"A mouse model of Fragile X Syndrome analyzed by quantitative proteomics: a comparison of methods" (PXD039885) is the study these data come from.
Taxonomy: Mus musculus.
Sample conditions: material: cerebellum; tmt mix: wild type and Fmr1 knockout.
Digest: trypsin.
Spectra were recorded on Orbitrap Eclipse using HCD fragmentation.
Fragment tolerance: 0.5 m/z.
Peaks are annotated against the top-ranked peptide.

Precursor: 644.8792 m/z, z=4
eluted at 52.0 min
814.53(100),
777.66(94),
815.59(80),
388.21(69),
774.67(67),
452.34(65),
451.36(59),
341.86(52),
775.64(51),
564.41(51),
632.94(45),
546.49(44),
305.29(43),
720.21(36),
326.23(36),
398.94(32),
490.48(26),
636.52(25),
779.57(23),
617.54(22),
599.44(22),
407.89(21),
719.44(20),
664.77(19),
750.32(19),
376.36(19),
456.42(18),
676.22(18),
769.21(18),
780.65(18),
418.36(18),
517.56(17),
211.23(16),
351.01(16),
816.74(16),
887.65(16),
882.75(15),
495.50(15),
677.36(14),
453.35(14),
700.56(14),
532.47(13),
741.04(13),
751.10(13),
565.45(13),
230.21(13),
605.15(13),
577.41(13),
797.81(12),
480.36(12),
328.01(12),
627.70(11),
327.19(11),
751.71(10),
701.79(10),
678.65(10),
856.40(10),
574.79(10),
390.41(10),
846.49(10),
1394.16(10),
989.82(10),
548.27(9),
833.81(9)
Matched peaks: {"y1 +K[TMTpro]": 451.36, "y2 +L": 564.41, "y4 +PL": 774.67, "y4^2": 388.21, "y7^2 +SGK[TMTpro]": 676.22, "y8^2 +S": 719.44, "y8^3": 480.36, "y10^2 +LD": 833.81, "y13^2 +TNP": 989.82, "b1 +[TMTpro]-M[Oxidation]": 452.34, "b2 +F": 599.44, "b3 +T": 700.56, "b4 +N": 814.53, "y2-18": 546.49, "b1 13C": 453.35, "y2 13C": 565.45}
Candidate peptides:
1. [TMTpro]-M[Oxidation]FTNPLDSSGK[TMTpro]PLLK[TMTpro] [almost certain]
Calculated mass: 2575.4865 Da | Precursor error: +0.5 ppm | Matched intensity: 36% | Backbone bonds with an ion: 10 of 14 | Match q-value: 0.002 | Taxon: Mus musculus | Observed mass: 2575.488 Da